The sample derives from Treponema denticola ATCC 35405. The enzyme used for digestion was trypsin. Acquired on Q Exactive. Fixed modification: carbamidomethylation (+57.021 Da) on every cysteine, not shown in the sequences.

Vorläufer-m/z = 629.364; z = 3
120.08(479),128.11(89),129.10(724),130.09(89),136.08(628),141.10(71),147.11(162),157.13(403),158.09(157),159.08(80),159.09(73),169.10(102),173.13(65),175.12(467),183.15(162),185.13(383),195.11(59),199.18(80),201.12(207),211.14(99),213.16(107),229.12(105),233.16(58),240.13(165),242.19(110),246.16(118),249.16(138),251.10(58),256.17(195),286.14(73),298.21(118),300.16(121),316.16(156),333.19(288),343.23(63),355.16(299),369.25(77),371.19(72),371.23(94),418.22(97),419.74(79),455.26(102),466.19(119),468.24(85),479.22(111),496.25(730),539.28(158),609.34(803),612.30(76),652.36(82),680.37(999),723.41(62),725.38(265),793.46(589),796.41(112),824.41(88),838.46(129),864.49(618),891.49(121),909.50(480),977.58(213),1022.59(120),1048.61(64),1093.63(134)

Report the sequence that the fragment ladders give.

At charge 3+, a precursor m/z of 629.364 gives a neutral mass of 1885.070 Da.

y series, C-terminal residue first, counted from water plus a proton (19.018):
y1 175.12: +156.10 = R
y2 246.16: +71.04 = A
y3 333.19: +87.03 = S
y4 496.25: +163.06 = Y
y5 609.34: +113.09 = L/I
y6 680.37: +71.03 = A
y7 793.46: +113.09 = L/I
y8 864.49: +71.03 = A
y9 977.58: +113.09 = L/I
y10 1048.61: +71.03 = A
Gap between the last y ion and the whole peptide (MH+): 837.47 = residues not identified by this step

b series, read from the N-terminus, beginning at a proton (1.007):
b2 242.19: +241.18 = a gap, perhaps K + L/I
b3 371.23: +129.04 = E
b(n) 725.38: +354.15 = residues not identified by this step
b(n) 838.46: +113.08 = L/I
b(n) 909.50: +71.04 = A
b(n) 1022.59: +113.09 = L/I
b(n) 1093.63: +71.04 = A

Result: <gap 241.18>E<gap 354.15>LALALALYSAR, incomplete where a mass is shown. Any L could be I.

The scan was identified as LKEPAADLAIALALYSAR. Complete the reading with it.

241.18 = LK (calculated 241.179)
354.15 = PAAD (calculated 354.154)
Calculated mass 1885.067 Da; observed 1885.070 Da.

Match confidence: confident
Assigned peaks: imm Y at 136.08 | internal-PA-CO at 141.10 | internal-LA-CO at 157.13 | y1-NH3 at 158.09 | internal-SA at 159.08 | internal-PA at 169.10 | y1 at 175.12 | internal-LA at 185.13 | internal-DL-CO at 201.12 | internal-DL at 229.12 | internal-PAA at 240.13 | b2 at 242.19 | y2 at 246.16 | internal-YS at 251.10 | internal-AIA at 256.17 | internal-LAI at 298.21 | internal-ADL at 300.16 | y3-NH3 at 316.16 | y3 at 333.19 | a3 at 343.23 | internal-PAAD at 355.16 | internal-LAIA at 369.25 | internal-AADL at 371.19 | b3 at 371.23 | b8^2 at 419.74 | b9^2 at 455.26 | y4-NH3 at 479.22 | y4 at 496.25 | internal-PAADLA at 539.28 | y5 at 609.34 | y6 at 680.37 | b7 at 725.38 | y7 at 793.46 | b8 at 838.46 | y8 at 864.49 | b9-H2O at 891.49 | b9 at 909.50 | y9 at 977.58 | b10 at 1022.59 | y10 at 1048.61 | b11 at 1093.63